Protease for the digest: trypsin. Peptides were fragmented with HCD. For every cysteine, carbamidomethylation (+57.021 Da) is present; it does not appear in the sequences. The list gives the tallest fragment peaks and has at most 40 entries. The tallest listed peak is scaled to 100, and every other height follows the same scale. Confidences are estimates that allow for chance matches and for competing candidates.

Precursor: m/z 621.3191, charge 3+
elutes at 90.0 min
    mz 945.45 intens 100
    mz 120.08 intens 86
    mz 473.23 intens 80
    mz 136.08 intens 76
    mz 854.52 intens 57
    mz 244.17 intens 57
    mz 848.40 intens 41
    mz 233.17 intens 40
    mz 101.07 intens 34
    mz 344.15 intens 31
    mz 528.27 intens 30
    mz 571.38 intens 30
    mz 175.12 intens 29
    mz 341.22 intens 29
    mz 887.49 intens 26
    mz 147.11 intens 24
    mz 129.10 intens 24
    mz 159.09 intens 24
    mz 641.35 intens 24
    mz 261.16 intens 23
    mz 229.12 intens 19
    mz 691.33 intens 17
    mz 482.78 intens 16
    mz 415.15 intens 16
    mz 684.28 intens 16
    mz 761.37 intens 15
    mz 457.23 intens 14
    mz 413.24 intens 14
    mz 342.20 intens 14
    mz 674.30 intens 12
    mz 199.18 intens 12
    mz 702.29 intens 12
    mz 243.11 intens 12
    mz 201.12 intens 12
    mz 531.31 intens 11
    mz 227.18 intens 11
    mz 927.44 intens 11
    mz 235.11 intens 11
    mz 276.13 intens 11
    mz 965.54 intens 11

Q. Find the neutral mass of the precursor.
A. A neutral mass of 1860.935 Da follows from (m/z − 1.00728) × 3.

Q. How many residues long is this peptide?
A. The peptide has 17 residues.

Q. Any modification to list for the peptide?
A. No, none.

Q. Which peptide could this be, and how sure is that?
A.
1. LDDLLAYLPSDDSSLPK (99%)

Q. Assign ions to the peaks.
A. 147.11 is y1, 244.17 is y2, 531.31 is y5, 761.37 is y7, 848.40 is y8, 945.45 is y9, 473.23 is y9^2, 229.12 is b2, 344.15 is b3, 457.23 is b4, 641.35 is b6, 129.10 is y1-H2O, 927.44 is y9-H2O, 201.12 is a2, 199.18 is LL-CO internal, 227.18 is LL internal, 235.11 is AY internal, 342.20 is DLL internal, 413.24 is DLLA internal, 415.15 is PSDD internal, 136.08 is Imm-Y

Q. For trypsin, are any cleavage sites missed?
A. No missed sites.